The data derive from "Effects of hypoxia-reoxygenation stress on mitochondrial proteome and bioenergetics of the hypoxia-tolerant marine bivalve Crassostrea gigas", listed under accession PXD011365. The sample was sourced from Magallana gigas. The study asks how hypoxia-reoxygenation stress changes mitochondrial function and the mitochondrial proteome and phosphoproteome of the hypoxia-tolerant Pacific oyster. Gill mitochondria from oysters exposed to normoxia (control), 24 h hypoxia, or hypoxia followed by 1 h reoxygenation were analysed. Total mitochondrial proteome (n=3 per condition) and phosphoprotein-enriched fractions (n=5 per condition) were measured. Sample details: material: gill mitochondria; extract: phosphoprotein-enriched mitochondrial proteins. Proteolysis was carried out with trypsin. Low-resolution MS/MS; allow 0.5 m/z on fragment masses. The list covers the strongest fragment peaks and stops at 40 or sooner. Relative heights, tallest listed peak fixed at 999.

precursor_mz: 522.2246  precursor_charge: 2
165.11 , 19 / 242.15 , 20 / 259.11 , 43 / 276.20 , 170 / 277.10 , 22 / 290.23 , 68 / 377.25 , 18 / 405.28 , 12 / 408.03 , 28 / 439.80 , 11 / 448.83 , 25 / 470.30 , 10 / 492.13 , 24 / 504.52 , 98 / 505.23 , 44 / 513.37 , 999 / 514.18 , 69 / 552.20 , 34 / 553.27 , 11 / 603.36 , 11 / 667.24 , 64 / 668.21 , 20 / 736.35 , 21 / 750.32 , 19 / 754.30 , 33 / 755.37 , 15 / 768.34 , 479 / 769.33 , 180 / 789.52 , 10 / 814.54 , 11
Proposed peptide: FQTDFDDR
Certainty: near certain, 99%
Alternatives: none in contention
Modified residues: none
Precursor error: -0.9 ppm
Taxon: Magallana gigas
Labelled peaks: 513.37 parent-H2O^2, 768.34 y6, 769.33 y6 13C, 276.20 b2, 290.23 y2, 667.24 y5, 259.11 b2-NH3, 552.20 y4, 754.30 b6, 448.83 y7^2, 492.13 b4, 736.35 b6-H2O, 668.21 y5 13C, 750.32 y6-H2O, 377.25 b3, 755.37 b6 13C, 553.27 y4 13C